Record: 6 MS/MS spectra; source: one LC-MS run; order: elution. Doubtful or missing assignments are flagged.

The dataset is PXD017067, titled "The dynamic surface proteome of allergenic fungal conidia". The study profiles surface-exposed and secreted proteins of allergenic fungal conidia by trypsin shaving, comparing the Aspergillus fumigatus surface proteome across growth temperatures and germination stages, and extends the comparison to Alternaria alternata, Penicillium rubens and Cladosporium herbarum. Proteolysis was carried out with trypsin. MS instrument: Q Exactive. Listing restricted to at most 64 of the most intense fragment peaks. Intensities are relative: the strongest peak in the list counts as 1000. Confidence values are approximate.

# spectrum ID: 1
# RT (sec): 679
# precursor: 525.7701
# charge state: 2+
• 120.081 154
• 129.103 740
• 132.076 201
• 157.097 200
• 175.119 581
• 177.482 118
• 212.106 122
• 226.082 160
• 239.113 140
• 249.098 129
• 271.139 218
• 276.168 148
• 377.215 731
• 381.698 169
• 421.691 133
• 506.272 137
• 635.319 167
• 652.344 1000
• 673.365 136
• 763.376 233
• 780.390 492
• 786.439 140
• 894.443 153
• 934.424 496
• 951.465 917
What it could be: {"VGNQQFTTR": "very strong, 99%"}
Modified residues: none
Molecular formula: C44H71N15O15
Error: +0.2 ppm
Backbone bonds with an ion: 7 of 8
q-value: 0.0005
Termini: one end was not made by the enzyme
Matched peaks:
175.119  y1
276.168  y2
377.215  y3
652.344  y5
894.443  y7
951.465  y8
157.097  b2
271.139  b3
506.272  y4-H2O
635.319  y5-NH3
763.376  y6-NH3
381.698  y6-H2O²⁺
129.103  a2
120.081  imm F

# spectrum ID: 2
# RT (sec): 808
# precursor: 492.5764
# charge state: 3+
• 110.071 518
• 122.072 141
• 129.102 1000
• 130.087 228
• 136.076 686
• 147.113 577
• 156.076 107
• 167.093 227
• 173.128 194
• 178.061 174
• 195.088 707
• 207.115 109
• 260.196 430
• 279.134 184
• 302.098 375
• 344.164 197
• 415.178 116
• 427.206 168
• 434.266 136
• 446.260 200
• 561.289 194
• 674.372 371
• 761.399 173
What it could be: {"GHGKN[+0.9840]GYSLDGELK": "strong, 90%"}
Modified residues: deamidation on N5
Molecular formula: C63H98N18O23
Error: +1.5 ppm
Backbone bonds with an ion: 7 of 13
Matched peaks:
147.113  y1
260.196  y2
446.260  y4
561.289  y5
674.372  y6
761.399  y7
195.088  b2
129.102  y1-H2O
130.087  y1-NH3
167.093  a2
302.098  internal DGE
110.071  imm H
136.076  imm Y

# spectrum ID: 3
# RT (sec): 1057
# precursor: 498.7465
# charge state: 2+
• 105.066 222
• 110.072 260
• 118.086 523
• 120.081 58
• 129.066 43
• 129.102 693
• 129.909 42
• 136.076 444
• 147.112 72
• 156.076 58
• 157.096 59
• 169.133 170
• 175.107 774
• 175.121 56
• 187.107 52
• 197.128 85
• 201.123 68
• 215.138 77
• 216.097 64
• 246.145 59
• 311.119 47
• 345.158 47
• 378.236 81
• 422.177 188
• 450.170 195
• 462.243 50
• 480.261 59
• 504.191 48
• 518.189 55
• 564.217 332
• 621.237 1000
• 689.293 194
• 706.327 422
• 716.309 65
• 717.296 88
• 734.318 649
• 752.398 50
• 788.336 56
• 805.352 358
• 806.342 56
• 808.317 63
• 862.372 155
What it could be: {"QSNHNGLAGV": "moderate, 65%", "something unlisted": "very weak, 35%"}
Matched peaks:
118.086  y1
175.107  y2
246.145  y3
216.097  b2
157.096  y2-H2O
450.170  b4-NH3
564.217  b5-NH3
621.237  b6-NH3
311.119  b6-NH3²⁺
734.318  b7-NH3
805.352  b8-NH3
862.372  b9-NH3
129.066  internal AG
110.072  imm H

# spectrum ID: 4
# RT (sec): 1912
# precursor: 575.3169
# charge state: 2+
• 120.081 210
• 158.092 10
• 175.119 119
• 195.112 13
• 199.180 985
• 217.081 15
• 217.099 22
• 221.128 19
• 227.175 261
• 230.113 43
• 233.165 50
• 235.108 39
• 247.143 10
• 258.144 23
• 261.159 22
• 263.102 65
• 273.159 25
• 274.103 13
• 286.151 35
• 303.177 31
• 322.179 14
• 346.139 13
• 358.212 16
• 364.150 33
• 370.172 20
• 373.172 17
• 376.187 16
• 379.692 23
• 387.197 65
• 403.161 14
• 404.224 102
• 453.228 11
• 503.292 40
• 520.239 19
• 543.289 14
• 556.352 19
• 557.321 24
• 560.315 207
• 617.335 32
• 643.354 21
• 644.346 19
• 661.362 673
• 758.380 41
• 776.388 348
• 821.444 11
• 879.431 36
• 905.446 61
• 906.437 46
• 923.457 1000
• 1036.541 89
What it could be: {"IIFDTGVTQR": "very strong, 99%"}
Modified residues: none
Molecular formula: C51H84N14O16
Error: +0.2 ppm
Backbone bonds with an ion: 9 of 9
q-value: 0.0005
Termini: one end was not made by the enzyme
Matched peaks:
175.119  y1
303.177  y2
404.224  y3
503.292  y4
560.315  y5
661.362  y6
776.388  y7
923.457  y8
1036.541  y9
227.175  b2
158.092  y1-NH3
286.151  y2-NH3
387.197  y3-NH3
543.289  y5-NH3
643.354  y6-H2O
322.179  y6-H2O²⁺
758.380  y7-H2O
379.692  y7-H2O²⁺
905.446  y8-H2O
906.437  y8-NH3
453.228  y8-H2O²⁺
199.180  a2
217.081  internal DT
230.113  internal TQ
233.165  internal IF-CO
235.108  internal FD-CO
258.144  internal TGV
261.159  internal IF
263.102  internal FD
274.103  internal DTG
346.139  internal FDT-H2O
364.150  internal FDT
373.172  internal DTGV
376.187  internal IFD
120.081  imm F

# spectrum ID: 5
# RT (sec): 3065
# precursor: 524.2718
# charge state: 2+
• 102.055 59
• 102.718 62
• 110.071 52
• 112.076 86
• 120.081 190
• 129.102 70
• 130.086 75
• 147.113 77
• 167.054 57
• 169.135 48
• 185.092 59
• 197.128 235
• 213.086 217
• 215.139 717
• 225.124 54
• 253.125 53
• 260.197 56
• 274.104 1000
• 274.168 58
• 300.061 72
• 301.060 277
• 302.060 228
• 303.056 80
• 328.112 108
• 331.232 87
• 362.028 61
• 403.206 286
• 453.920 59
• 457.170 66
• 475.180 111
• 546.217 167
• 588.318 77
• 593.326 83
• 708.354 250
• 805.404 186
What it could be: {"ELPDFDALK": "very strong, 99%"}
Modified residues: none
Molecular formula: C48H74N10O16
Error: +0.6 ppm
Backbone bonds with an ion: 6 of 8
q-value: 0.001
Matched peaks:
147.113  y1
260.197  y2
331.232  y3
593.326  y5
708.354  y6
805.404  y7
403.206  y7²⁺
129.102  y1-H2O
130.086  y1-NH3
225.124  b2-H2O
102.055  a1
215.139  a2
475.180  internal PDFD
546.217  internal PDFDA
120.081  imm F

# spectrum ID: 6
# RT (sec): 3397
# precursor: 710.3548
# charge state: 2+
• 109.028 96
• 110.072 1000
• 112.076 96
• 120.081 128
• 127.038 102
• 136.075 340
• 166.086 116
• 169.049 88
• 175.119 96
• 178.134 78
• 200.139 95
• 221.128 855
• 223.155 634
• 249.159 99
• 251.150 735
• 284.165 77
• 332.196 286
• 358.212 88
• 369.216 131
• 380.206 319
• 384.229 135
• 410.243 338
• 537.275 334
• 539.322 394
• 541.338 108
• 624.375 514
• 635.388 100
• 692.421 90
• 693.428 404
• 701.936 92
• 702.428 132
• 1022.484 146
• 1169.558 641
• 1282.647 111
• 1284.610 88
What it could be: {"HLFGELADFSAGR": "strong, 90%"}
Modified residues: none
Molecular formula: C64H94N18O19
Error: +0.6 ppm
Backbone bonds with an ion: 5 of 12
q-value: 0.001
Matched peaks:
175.119  y1
537.275  y5
1022.484  y10
1169.558  y11
1282.647  y12
251.150  b2
380.206  b3-H2O
223.155  a2
110.072  imm H
120.081  imm F